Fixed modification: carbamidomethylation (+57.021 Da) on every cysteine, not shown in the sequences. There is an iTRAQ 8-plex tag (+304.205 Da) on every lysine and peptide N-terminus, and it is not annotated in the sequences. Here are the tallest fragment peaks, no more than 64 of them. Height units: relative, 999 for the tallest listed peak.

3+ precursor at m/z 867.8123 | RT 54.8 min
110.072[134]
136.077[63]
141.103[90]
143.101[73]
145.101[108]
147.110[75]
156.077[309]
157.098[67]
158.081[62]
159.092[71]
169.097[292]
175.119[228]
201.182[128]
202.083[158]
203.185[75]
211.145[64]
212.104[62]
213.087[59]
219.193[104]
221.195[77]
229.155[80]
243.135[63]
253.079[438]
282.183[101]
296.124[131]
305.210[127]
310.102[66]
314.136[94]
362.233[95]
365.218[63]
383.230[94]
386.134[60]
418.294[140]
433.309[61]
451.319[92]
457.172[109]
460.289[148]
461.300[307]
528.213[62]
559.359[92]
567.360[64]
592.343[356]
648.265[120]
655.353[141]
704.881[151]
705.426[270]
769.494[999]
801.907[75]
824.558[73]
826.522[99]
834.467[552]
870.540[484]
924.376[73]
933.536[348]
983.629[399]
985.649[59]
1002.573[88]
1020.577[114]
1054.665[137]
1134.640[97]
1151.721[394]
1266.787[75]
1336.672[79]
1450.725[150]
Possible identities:
#1 GVMLEVSNSDNPALTPLVTALR (confidence 0.99)
Molecular formula: C106[13C]7H193N30[15N]O36S
Matched intensity: 62%
Bonds covered: 16 of 21
Source protein: Carbonic anhydrase (L7VX65)
Location: 165-186
Species: Penaeus vannamei
Specificity: one end was not made by the enzyme
Order not fixed by the main ion series: N8-D10, P16-L17, T19-L21
Explained peaks: 141.103 is PA-CO internal, 169.097 is PA internal, 175.119 is y1, 202.083 is SN internal, 211.145 is PL internal, 212.104 is NP internal, 243.135 is LE internal, 282.183 is PAL internal, 362.233 is b1, 383.230 is PALT internal, 433.309 is a2, 460.289 is y4, 461.300 is b2, 559.359 is y5, 567.360 is y11-H2O^2, 592.343 is b3, 705.426 is b4, 769.494 is y7, 834.467 is b5, 870.540 is y8, 933.536 is b6, 983.629 is y9, 1002.573 is b7-H2O, 1020.577 is b7, 1054.665 is y10, 1151.721 is y11, 1336.672 is b10, 1450.725 is b11

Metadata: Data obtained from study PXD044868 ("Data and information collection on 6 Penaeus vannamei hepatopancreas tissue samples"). Species of origin: Penaeus vannamei. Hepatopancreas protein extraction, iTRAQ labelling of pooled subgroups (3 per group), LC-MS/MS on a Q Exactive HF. The sample: material: hepatopancreas; treatment: white spot syndrome virus infection; time: 12 h post infection. Digested with trypsin. Instrument of acquisition: Q Exactive HF.